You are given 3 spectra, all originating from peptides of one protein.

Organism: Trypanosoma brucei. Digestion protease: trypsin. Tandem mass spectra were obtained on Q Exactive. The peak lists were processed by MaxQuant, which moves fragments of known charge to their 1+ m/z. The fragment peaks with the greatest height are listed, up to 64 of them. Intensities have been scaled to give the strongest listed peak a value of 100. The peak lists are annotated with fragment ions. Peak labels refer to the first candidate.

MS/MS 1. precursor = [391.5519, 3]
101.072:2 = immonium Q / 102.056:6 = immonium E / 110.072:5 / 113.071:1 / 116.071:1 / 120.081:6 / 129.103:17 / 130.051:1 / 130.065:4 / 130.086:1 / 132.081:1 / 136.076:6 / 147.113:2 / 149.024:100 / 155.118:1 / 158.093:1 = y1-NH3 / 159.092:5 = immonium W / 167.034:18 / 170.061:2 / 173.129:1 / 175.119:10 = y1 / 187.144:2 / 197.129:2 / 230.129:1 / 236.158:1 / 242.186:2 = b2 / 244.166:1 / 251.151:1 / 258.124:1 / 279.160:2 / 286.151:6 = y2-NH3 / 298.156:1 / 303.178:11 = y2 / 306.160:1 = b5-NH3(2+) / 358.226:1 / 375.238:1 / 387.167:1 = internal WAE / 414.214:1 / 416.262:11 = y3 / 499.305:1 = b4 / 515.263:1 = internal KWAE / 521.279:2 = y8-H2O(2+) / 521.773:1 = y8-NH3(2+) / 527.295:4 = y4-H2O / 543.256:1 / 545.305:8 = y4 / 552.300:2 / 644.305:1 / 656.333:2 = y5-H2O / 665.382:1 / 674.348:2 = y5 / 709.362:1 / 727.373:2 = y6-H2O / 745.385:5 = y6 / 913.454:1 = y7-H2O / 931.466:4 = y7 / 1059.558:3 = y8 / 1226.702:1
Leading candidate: LKWAEELQR
How sure: firm, 99%

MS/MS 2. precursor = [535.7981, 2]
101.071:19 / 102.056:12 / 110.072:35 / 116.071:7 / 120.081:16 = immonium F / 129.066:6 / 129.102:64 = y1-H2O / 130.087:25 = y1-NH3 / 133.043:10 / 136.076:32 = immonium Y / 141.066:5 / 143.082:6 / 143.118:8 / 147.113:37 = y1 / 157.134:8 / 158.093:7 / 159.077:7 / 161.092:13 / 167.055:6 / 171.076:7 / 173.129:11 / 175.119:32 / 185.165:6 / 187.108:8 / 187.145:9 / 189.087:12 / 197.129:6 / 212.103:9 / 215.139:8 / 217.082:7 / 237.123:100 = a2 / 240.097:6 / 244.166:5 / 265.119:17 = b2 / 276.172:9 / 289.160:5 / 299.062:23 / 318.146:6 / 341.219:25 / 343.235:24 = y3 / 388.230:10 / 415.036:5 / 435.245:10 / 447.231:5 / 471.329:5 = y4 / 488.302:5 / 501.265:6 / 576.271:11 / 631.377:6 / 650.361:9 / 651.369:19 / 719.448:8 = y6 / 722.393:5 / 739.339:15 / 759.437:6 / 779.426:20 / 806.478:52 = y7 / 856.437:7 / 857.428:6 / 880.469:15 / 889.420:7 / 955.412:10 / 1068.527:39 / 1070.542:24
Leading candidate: TYSTFKPVK
How sure: firm, 99%

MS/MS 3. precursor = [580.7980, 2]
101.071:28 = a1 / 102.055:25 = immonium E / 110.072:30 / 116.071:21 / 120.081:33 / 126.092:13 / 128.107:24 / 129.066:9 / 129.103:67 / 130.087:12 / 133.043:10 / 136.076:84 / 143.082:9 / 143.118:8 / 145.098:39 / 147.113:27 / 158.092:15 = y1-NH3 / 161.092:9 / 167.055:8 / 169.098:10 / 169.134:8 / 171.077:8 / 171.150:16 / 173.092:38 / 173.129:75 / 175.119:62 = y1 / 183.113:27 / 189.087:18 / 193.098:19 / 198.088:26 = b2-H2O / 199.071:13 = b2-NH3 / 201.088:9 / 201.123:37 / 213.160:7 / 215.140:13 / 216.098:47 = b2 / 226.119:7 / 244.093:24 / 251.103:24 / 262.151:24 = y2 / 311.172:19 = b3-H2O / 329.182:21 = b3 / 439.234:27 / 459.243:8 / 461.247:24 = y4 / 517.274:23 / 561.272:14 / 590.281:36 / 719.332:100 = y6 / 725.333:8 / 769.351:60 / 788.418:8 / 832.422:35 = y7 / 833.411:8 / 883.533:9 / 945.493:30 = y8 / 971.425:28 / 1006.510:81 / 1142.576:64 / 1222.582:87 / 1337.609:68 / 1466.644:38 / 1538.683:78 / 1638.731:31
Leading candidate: QSLIEEAQSR
How sure: firm, 99%

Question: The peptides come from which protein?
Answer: Uncharacterized protein (Tb08.28A12.300, Q57WK2).

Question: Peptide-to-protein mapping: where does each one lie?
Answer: LKWAEELQR (62-70), QSLIEEAQSR (168-177), TYSTFKPVK (201-209).

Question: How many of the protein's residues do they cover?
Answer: Of the 262 residues in the protein, the peptides cover 28, or 11%.